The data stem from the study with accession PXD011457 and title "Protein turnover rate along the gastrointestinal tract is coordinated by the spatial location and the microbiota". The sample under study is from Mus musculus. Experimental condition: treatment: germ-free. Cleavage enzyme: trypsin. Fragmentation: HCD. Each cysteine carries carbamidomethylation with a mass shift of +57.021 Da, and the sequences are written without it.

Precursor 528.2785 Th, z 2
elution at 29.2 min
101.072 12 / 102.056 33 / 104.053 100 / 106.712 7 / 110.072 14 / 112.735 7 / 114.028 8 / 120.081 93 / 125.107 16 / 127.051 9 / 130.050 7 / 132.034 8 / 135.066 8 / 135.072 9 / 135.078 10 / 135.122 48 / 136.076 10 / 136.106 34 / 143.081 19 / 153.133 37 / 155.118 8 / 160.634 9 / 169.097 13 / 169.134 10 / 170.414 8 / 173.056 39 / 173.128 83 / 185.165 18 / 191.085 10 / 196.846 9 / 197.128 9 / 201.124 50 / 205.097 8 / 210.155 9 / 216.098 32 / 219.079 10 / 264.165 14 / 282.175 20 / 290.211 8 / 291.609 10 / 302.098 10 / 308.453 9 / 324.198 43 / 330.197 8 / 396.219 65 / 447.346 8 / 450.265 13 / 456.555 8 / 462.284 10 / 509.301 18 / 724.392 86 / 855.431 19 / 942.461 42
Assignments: immonium Q at 101.07; immonium E at 102.06; immonium M at 104.05; y(1)-18 at 135.12; y(1)-17 at 136.11; y(1) at 153.13; a(2) at 173.13; int(SM-28) at 191.09; b(2) at 201.12; int(SQ) at 216.10; int(SM) at 219.08; y(2)-18 at 264.17; y(2) at 282.18; y(3) at 396.22; y(4) at 509.30; y(6) at 724.39; y(7) at 855.43; y(8) at 942.46
Sequences that fit:
1. LSMSQLNEK[Label:13C(6)] [very strong, 99%]
Modified residues: a heavy SILAC label on K9 | Formula: C37[13C]6H76N12O16S | Intensity explained: 59% | Bonds covered: 7 of 8 | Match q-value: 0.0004 | Protein: ATP-dependent RNA helicase A (Dhx9, O70133) | Protein's organism: Mus musculus | Neutral mass: 1054.542 Da | Order not shown by the fragments: S4-Q5